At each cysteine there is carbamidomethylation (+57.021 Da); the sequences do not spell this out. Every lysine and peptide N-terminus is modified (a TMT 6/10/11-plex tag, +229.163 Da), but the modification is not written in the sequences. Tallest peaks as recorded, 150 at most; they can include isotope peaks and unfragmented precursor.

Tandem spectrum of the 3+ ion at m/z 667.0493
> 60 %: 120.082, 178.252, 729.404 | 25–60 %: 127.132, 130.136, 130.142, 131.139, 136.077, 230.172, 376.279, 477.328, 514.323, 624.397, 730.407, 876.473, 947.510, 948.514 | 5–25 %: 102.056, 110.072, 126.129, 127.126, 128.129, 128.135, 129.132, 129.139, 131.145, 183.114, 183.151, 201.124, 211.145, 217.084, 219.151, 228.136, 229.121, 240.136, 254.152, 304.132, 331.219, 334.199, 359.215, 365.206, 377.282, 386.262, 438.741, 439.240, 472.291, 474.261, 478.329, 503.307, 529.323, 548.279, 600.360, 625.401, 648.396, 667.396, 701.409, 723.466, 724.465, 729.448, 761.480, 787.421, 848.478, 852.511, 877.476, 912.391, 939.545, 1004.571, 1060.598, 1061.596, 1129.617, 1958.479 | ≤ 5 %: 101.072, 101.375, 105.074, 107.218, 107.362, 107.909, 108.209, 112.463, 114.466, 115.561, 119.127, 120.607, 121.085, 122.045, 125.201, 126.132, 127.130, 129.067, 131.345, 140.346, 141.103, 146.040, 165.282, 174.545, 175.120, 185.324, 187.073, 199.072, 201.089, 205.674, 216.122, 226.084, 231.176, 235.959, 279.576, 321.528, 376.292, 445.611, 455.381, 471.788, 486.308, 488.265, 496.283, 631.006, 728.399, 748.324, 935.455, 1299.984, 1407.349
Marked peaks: 376.28 [y1]; 477.33 [y2]; 624.40 [y3]; 723.47 [y4]; 852.51 [y5]; 939.55 [y6]; 359.22 [b1]; 529.32 [b3]; 600.36 [b4]; 729.40 [b5]; 876.47 [b6]; 947.51 [b7]; 1060.60 [b8]; 1129.62 [b9-H2O]; 331.22 [a1]; 701.41 [a5]; 848.48 [a6]; 101.07 [internal-GA-CO]; 129.07 [internal-GA]; 183.11 [internal-LS-H2O]; 199.07 [internal-SE-H2O]; 201.09 [internal-AE]; 201.12 [internal-LS]; 217.08 [internal-SE]; 229.12 [internal-EV]; 102.06 [E immonium]; 120.08 [F immonium]; 230.17 [intact tag]; 126.13 [reporter ion]; 126.13 [reporter ion]; 127.13 [reporter ion]; 127.13 [reporter ion]; 127.13 [reporter ion]; 128.13 [reporter ion]; 128.14 [reporter ion]; 129.13 [reporter ion]; 129.14 [reporter ion]; 130.14 [reporter ion]; 130.14 [reporter ion]; 131.14 [reporter ion]; 131.15 [reporter ion]; 121.09 [F immonium iso1]; 231.18 [intact tag iso1]; 377.28 [y1 iso1]; 478.33 [y2 iso1]; 625.40 [y3 iso1]; 724.47 [y4 iso1]; 730.41 [b5 iso1]; 877.48 [b6 iso1]; 948.51 [b7 iso1]; 1061.60 [b8 iso1]
Candidate peptides:
1) Q[Deamidated]LGAEFALSEVFTK, firm
Molecular formula: C87[13C]8H149N17[15N]2O27
Theoretical neutral mass: 1998.1079 Da
Precursor error: +9.1 ppm
Backbone bonds with an ion: 12 of 13
Source protein: Formate--tetrahydrofolate ligase 1 (fhs1, Q251P8)
Protein positions: 398-411
Organism: Desulfitobacterium hafniense
Neutral mass: 1998.126 Da
Order not shown by the fragments: L2-G3

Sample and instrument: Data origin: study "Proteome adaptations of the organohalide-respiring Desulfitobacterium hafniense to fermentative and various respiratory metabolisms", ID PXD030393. The sample under study is from Desulfitobacterium hafniense DCB-2. Experimental condition: strain: DCB-2; material: cells; extract: OFF-Gel peptide fraction; fraction: 01. Digestion enzyme: trypsin. Acquired on Orbitrap Fusion Lumos with HCD.